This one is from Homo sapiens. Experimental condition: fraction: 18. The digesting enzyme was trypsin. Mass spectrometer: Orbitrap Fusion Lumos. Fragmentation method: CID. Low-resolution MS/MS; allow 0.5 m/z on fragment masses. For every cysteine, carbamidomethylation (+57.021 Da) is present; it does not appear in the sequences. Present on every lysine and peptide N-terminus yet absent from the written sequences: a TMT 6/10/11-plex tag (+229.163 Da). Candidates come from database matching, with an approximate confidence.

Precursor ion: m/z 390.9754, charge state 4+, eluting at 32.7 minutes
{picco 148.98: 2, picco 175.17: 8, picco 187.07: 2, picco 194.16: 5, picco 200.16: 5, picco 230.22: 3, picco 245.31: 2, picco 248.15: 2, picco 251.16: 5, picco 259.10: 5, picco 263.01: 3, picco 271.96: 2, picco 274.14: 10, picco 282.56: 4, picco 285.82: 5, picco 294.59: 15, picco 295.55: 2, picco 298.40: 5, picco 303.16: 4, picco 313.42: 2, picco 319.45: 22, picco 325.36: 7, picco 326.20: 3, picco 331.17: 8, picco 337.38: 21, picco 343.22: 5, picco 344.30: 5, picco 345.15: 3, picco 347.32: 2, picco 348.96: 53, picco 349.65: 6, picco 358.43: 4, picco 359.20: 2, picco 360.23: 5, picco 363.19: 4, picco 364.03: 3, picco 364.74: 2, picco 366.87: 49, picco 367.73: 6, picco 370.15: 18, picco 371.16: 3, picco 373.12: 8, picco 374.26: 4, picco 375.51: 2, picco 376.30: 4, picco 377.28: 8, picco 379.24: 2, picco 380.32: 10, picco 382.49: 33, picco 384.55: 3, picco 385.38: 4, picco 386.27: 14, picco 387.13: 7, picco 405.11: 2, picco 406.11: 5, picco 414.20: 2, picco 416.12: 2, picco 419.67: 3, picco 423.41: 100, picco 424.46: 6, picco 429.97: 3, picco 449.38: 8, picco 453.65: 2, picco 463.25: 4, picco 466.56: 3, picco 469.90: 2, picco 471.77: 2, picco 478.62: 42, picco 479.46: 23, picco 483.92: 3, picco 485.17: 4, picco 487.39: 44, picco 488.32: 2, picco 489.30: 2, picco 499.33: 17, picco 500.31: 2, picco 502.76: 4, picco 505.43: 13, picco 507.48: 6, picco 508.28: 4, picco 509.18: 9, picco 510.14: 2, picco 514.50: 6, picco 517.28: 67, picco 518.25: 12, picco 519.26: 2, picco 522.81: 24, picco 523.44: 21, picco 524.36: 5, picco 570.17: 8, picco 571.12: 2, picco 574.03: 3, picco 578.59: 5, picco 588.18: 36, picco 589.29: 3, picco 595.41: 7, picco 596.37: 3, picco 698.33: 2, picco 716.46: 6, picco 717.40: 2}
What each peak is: 175.17 is y1, 274.14 is y2, 294.59 is b4^2, 331.17 is b1, 348.96 is y9^3, 366.87 is y6^2, 370.15 is b2-H2O or y3-NH3, 423.41 is y7^2, 487.39 is y8^2, 499.33 is b3-H2O, 500.31 is b3-H2O isotope, 517.28 is b3, 518.25 is b3 isotope, 522.81 is y9^2, 588.18 is b4 or b9^2, 595.41 is y5, 596.37 is y5 isotope
Best match: TGEAQIHAHLVR [confident, 99%]
Mods: only the fixed ones
Calculated mass: 1559.8735 Da
Error: -0.7 ppm
Share of listed intensity explained: 50%
Bonds covered: 8 of 11
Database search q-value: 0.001
Protein's organism: Homo sapiens
Observed mass: 1559.872 Da